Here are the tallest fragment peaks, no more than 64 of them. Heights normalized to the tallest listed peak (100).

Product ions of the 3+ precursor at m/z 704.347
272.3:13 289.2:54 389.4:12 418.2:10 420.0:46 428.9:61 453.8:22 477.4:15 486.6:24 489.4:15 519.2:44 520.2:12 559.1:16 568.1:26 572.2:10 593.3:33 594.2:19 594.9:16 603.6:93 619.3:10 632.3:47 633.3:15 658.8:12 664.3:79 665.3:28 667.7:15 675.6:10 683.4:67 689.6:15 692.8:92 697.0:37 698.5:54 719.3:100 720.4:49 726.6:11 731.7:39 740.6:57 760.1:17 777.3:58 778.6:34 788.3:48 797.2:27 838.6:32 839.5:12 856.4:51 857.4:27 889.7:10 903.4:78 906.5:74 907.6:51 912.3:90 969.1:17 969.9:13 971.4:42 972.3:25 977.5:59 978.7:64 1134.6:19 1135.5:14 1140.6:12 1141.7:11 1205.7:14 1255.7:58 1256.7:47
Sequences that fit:
  [TMT6plex]-YAEALEAYDHSLTENR, 0.99
PTMs: a TMT 6/10/11-plex tag on the N-terminus
Monoisotopic mass: 2110.0170 Da
Bond coverage: 13 of 15
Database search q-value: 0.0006
Residues the ladder does not order: Y1-E3
Matched peaks: y2 = 289.2; y3 = 418.2; b6 2+ = 453.8; y8 2+ = 486.6; b7 2+ = 489.4; y4 = 519.2; y4 iso1 = 520.2; b3 = 593.3; y10 2+ = 603.6; b9-H2O 2+ = 619.3; y5 = 632.3; y5 iso1 = 633.3; y11-H2O 2+ = 658.8; b4 = 664.3; b4 iso1 = 665.3; y11 2+ = 667.7; b10 2+ = 697.0; prec-H2O 3+ = 698.5; y6 = 719.3; y6 iso1 = 720.4; b11 2+ = 740.6; y13 2+ = 760.1; b5 = 777.3; b12 2+ = 797.2; y7 = 856.4; y7 iso1 = 857.4; b6 = 906.5; b6 iso1 = 907.6; b14 2+ = 912.3; b15 2+ = 969.1; y8 = 971.4; y8 iso1 = 972.3; b7 = 977.5; y9 = 1134.6; y9 iso1 = 1135.5; b8 = 1140.6; y10 = 1205.7; b9 = 1255.7; b9 iso1 = 1256.7

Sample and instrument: Origin (species): Paratrimastix pyriformis. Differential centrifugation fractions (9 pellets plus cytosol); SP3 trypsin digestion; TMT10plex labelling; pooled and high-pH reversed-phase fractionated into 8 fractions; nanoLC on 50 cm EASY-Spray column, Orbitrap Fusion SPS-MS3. The sample: material: cells; tmt channels: differential centrifugation subcellular fractions (LOPIT). Proteolytic enzyme: trypsin. The spectra come from Orbitrap Fusion, and fragmentation was by CID. Expect fragment mass errors of up to 0.5 m/z.